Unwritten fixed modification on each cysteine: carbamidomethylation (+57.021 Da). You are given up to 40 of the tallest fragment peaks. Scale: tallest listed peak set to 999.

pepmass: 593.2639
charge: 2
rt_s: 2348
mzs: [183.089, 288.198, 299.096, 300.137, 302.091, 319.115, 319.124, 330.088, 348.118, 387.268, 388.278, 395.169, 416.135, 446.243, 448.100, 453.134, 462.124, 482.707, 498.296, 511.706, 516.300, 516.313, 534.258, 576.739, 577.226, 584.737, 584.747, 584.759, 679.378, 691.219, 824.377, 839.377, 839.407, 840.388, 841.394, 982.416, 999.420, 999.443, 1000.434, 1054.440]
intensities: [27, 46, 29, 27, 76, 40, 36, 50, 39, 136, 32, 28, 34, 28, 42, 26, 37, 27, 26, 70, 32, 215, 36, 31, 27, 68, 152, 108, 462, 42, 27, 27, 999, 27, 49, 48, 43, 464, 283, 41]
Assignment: WCCYEVLR (firm)
Modifications: only the fixed ones
Formula: C52H76N14O14S2
Mass error: +2.2 ppm
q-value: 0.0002
Protein: Glutamyl-tRNA(Gln) amidotransferase subunit E (gatE, A0ABY6HRA0)
Location: 263-270
Order not fixed by the main ion series: L7-R8
Peaks accounted for: 839.407 is y6 | 999.443 is y7 | 679.378 is y5 | 516.313 is y4 | 584.747 is precursor-NH3²⁺ | 387.268 is y3 | 982.416 is y7-NH3 | 288.198 is y2 | 319.124 is a2 | 498.296 is y4-H2O

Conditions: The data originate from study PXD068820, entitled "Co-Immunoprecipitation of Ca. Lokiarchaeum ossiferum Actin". Sample source (organism): Candidatus Lokiarchaeum ossiferum. Conditions of this sample: material: formaldehyde-crosslinked cell lysate; treatment: IgG beads (control); extract: immunoprecipitation, on-bead digest. Proteolytic enzyme: trypsin. Recorded on timsTOF HT.